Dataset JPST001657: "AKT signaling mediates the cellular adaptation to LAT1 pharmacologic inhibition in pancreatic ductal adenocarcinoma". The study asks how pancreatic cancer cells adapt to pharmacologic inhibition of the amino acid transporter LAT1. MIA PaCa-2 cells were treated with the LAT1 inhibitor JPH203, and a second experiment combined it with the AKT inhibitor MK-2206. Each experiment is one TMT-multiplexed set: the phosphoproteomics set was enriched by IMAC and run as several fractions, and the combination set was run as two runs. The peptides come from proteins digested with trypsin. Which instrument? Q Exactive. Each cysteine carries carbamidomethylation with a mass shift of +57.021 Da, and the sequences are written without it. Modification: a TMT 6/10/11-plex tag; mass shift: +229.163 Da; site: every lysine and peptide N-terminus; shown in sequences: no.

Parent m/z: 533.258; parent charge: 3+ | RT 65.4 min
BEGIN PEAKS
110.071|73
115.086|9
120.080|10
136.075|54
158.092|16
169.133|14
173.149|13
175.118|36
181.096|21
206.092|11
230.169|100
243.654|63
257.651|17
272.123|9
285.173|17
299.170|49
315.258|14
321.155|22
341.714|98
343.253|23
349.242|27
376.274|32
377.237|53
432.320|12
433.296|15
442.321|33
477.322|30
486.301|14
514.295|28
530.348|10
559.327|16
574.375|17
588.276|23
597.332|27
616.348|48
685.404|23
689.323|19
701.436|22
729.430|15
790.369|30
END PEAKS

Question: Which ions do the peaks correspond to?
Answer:
m/z 175.118: y1+
m/z 588.276: y4+
m/z 689.323: y5+
m/z 790.369: y6+
m/z 377.237: b1+
m/z 514.295: b2+
m/z 257.651: b2++
m/z 158.092: y1-NH3+
m/z 321.155: y2-NH3+
m/z 597.332: b3-H3PO4+
m/z 299.170: b3-H3PO4++
m/z 349.242: a1+
m/z 486.301: a2+
m/z 110.071: H immonium
m/z 120.080: F immonium
m/z 136.075: Y immonium
m/z 230.169: intact tag

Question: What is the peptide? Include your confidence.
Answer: FHT[Phospho]ITTSYYR 99%